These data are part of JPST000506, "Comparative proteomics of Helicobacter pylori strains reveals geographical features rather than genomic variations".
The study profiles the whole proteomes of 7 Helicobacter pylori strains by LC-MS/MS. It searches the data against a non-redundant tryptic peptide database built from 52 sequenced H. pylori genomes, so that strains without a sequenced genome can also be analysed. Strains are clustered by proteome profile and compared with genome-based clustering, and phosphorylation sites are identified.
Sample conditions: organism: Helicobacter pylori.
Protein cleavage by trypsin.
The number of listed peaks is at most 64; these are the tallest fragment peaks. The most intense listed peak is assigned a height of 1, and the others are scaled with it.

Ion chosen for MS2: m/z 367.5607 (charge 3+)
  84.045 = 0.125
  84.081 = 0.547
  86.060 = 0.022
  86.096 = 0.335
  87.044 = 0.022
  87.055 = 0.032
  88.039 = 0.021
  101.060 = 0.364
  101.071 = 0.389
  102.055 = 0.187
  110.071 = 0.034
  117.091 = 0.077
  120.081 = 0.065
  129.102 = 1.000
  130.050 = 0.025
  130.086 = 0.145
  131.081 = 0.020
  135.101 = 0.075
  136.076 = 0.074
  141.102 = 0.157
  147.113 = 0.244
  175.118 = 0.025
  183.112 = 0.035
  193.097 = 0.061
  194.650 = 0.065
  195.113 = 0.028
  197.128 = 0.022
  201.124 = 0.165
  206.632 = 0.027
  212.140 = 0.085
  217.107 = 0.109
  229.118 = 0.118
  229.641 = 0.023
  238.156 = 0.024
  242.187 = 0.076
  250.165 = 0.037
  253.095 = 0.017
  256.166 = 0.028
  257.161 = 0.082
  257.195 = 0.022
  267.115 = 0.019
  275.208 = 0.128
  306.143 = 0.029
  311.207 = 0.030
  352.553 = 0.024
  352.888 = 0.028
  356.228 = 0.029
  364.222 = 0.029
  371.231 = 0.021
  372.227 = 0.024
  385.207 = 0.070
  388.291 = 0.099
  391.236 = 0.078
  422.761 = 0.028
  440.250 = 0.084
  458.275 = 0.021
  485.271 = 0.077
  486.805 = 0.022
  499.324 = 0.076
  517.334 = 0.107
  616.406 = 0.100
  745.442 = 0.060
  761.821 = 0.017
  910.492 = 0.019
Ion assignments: 84.045 = Imm-E-H2O, 84.081 = Imm-K-NH3, 86.096 = Imm-L/I, 101.071 = a1, 102.055 = Imm-E, 120.081 = b2-H2O++, 129.102 = y1-H2O, 130.086 = y1-NH3, 147.113 = y1, 194.650 = y3++, 250.165 = y4-H2O++, 257.161 = b2, 257.195 = y2-H2O, 275.208 = y2, 356.228 = b3, 364.222 = y6-H2O++, 371.231 = internal ELK, 388.291 = y3, 422.761 = y7++, 485.271 = b4, 486.805 = y8++, 499.324 = y4-H2O, 517.334 = y4, 616.406 = y5, 745.442 = y6
Top hit: [+57.0215]-AKVEVELKK
Assignment confidence: 85%
Alternative assignments: anything else, probability 15%
Calculated monoisotopic mass: 1099.6601 Da
Error: +0.1 ppm
Share of listed intensity explained: 65%
Bonds covered: 8 of 8
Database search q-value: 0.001